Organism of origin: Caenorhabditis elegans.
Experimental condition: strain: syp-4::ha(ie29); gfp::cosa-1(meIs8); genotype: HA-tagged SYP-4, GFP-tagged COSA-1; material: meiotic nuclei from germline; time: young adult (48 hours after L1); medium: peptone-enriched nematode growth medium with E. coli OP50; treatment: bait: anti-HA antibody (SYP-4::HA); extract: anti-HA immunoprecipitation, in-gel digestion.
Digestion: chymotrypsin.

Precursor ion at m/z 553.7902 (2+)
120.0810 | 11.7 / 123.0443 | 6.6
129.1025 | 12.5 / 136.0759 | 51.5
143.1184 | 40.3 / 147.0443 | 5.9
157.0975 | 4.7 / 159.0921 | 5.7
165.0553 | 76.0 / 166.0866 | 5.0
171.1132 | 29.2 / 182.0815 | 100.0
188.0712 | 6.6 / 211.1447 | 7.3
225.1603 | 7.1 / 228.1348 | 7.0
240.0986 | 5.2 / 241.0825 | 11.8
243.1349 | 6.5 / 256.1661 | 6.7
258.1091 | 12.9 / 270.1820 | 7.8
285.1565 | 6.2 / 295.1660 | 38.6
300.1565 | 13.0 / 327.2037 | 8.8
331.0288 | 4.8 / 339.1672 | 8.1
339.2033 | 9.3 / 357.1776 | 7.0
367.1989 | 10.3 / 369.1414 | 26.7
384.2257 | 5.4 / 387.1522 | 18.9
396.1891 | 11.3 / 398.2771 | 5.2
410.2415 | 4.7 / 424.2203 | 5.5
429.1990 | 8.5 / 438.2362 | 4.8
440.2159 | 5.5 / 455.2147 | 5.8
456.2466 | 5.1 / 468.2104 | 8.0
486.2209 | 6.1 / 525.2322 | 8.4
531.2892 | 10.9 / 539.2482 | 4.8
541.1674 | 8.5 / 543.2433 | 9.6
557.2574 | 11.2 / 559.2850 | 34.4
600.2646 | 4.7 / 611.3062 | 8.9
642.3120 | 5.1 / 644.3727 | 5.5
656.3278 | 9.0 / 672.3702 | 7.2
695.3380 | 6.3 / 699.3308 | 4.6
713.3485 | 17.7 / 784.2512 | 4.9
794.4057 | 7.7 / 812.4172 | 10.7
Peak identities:
* 182.0815 = y1
* 295.1660 = y2
* 171.1132 = b2
* 300.1565 = b3
* 429.1990 = b4
* 557.2574 = b5
* 656.3278 = b6
* 713.3485 = b7
* 812.4172 = b8
* 539.2482 = b5-H2O
* 695.3380 = b7-H2O
* 794.4057 = b8-H2O
* 143.1184 = a2
* 129.1025 = VG-CO internal
* 157.0975 = VG internal
* 228.1348 = QV internal
* 240.0986 = EQ-H2O internal
* 243.1349 = IE internal
* 256.1661 = VGV internal
* 258.1091 = EQ internal
* 270.1820 = GVI internal
* 285.1565 = QVG internal
* 339.1672 = EQV-H2O internal
* 357.1776 = EQV internal
* 369.1414 = EEQ-H2O internal
* 384.2257 = QVGV internal
* 387.1522 = EEQ internal
* 486.2209 = EEQV internal
* 136.0759 = Imm-Y
ID: GIEEQVGVIY
Chance of being right: 0.99
Modifications: none; Formula: C50H79N11O17; Cleavages seen: 8 of 9; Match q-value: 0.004; Protein: ATP synthase subunit alpha, mitochondrial (atp-1, Q9XXK1); Measured neutral mass: 1105.566 Da; Cleavage: one end was not made by the enzyme